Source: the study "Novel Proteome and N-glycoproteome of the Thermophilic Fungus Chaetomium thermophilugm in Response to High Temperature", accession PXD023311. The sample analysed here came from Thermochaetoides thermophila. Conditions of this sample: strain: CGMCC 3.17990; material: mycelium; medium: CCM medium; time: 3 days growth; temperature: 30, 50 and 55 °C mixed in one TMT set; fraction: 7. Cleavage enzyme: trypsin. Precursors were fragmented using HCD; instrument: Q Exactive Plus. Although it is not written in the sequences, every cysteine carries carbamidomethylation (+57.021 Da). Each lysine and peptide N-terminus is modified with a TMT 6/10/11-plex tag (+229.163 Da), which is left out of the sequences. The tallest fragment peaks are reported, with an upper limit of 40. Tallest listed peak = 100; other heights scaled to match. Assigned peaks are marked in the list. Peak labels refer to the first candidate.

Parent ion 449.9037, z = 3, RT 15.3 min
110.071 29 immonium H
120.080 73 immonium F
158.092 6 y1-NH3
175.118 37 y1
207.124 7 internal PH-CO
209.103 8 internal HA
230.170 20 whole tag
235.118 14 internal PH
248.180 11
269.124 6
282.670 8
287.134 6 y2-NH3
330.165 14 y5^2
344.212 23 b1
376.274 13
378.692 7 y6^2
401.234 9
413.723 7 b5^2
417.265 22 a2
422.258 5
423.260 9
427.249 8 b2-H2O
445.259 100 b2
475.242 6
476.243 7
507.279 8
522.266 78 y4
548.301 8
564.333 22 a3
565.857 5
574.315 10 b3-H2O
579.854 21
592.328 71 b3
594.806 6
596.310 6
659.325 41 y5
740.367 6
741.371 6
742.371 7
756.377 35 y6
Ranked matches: {"NTFPHAFER": "secure, 99%"}
Modifications: only the fixed ones | Calculated monoisotopic mass: 1346.6934 Da | Share of listed intensity explained: 81% | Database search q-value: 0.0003 | Taxon: Chaetomium thermophilum | Stretches of unproven order: A6-E8